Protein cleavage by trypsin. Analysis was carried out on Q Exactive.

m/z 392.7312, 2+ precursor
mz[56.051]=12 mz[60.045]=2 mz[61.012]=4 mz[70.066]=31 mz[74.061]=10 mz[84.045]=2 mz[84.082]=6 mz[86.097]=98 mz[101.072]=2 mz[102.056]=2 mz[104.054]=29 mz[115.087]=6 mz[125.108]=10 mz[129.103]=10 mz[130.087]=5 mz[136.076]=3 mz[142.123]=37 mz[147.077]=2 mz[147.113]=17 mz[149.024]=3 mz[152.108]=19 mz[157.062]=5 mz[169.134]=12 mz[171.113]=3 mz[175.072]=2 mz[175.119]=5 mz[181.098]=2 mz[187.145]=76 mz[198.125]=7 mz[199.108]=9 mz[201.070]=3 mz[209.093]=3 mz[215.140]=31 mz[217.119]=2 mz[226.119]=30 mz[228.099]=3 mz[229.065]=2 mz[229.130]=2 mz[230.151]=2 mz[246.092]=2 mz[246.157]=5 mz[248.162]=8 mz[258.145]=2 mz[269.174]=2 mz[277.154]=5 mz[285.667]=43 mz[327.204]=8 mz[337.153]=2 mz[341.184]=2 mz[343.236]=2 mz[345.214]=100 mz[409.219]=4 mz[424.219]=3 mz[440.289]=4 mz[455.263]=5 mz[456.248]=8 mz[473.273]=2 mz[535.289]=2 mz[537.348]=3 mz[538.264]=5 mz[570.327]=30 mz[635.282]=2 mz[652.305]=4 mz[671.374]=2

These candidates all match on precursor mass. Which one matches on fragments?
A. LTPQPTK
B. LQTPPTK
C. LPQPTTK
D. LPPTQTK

(A)

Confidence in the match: 99%
Ions assigned: 70.066 (P immonium) | 74.061 (T immonium) | 84.045 (Q-NH3 immonium) | 84.082 (K-NH3 immonium) | 86.097 (L/I immonium) | 101.072 (Q immonium) | 129.103 (y1-H2O) | 130.087 (y1-NH3) | 147.113 (y1) | 171.113 (TP-CO internal) | 181.098 (TP-H2O internal) | 187.145 (a2) | 198.125 (PQ-CO internal) | 199.108 (TP internal) | 215.140 (b2) | 226.119 (PQ internal) | 230.151 (y2-H2O) | 248.162 (y2) | 277.154 (y5-NH3(2+)) | 285.667 (y5(2+)) | 327.204 (y3-H2O) | 345.214 (y3) | 424.219 (TPQP internal) | 455.263 (y4-H2O) | 456.248 (y4-NH3) | 473.273 (y4) | 570.327 (y5) | 671.374 (y6)